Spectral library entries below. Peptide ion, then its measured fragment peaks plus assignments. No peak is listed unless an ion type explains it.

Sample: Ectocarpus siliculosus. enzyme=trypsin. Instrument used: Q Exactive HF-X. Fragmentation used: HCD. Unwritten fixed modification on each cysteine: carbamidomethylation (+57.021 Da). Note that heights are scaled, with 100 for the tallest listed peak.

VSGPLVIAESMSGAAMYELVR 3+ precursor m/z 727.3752
175.120 66 y1
185.130 15 internal IA
287.137 13 internal SGAA
355.199 14 internal SGPL
387.273 23 y3
436.258 29 b5-H2O
454.269 23 b5
516.314 28 y4
535.314 14 b6-H2O
553.335 50 b6
666.420 18 b7
679.377 100 y5
810.418 79 y6
881.448 58 y7
952.486 20 y8
953.524 18 b10
1009.516 64 y9
1096.545 61 y10
1443.657 15 y13
Estimated probability: 99%

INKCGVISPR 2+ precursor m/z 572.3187
84.082 44 immonium K-NH3
86.097 65 immonium L/I
112.088 9 immonium R-NH3
158.093 9 y1-NH3
175.119 51 y1
200.140 9 a2
211.109 11 b2-NH3
228.135 15 b2
255.146 9 y2-NH3
272.172 12 y2
339.205 10 b3-NH3
359.204 25 y3
458.756 63 y8 2+
472.291 24 y4
515.779 33 y9 2+
563.311 9 p-H2O 2+
563.807 22 p-NH3 2+
628.380 62 y6
770.400 12 y7-H2O
788.410 100 y7
916.509 25 y8
Estimated probability: 99%

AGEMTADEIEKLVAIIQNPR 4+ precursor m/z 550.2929
175.119 11 y1
187.071 6 internal GE
205.100 2 internal MT-CO
215.084 3 internal MT-H2O
233.096 3 internal MT
240.134 4 internal EK-H2O
242.149 5 internal IQ
255.145 10 y2-NH3
258.108 17 b3
258.143 4 internal EK
261.091 2 internal EM
272.172 18 y2
314.182 6 y5 2+
369.190 7 y3-NH3
371.229 3 internal IEK
386.214 34 y3
389.149 3 b4
412.289 4 internal KLVA
472.188 3 b5-H2O
490.196 3 b5
496.261 6 y4-H2O
497.248 14 y4-NH3
514.273 100 y4
543.223 4 b6-H2O
561.235 3 b6
588.261 4 b11 2+
610.327 4 y5-NH3
627.357 46 y5
644.807 4 b12 2+
676.256 3 b7
740.441 10 y6
805.301 4 b8
811.480 15 y7
910.540 6 y8
918.384 4 b9
1047.429 8 b10
1175.522 8 b11
1288.607 7 b12
1458.716 7 b14
Estimated probability: 99%

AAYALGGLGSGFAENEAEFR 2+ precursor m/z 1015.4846
175.120 14 y1
228.135 12 internal LGG
306.146 63 b3
322.187 21 y2
377.182 51 b4
522.264 13 y4
604.308 17 b7
765.350 22 y6
894.394 19 y7
965.430 26 y8
971.446 14 y19-NH3 2+
971.944 19 y19-NH3 2+ isotope
1006.460 16 p-H2O 2+
1112.494 18 y9
1169.522 37 y10
1256.562 26 y11
1313.584 100 y12
1426.647 19 y13
1483.689 29 y14
1540.713 90 y15
1653.797 26 y16
Estimated probability: 99%

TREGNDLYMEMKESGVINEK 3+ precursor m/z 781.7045
258.144 34 y2-H2O
260.143 19 internal MK
261.090 17 internal ME
276.155 27 y2
373.172 29 y3-NH3
390.198 56 y3
475.217 13 b8 2+
486.254 20 y4-NH3
502.276 26 y9 2+
503.284 33 y4
567.794 20 y10 2+
632.312 15 y11 2+
659.374 21 y6
673.289 79 b6
729.371 13 y7-NH3
746.406 59 y7
776.030 34 p-NH3 3+
786.372 85 b7
790.339 13 b13-H2O 2+
842.872 16 b14 2+
857.437 19 y8-H2O
875.447 86 y8
920.917 22 b16 2+
921.427 28 b16 2+ isotope
949.438 100 b8
1003.544 49 y9
1034.474 16 b18 2+
1080.474 44 b9
1134.584 29 y10
1209.521 88 b10
1263.626 26 y11
1340.560 54 b11
Estimated probability: 99%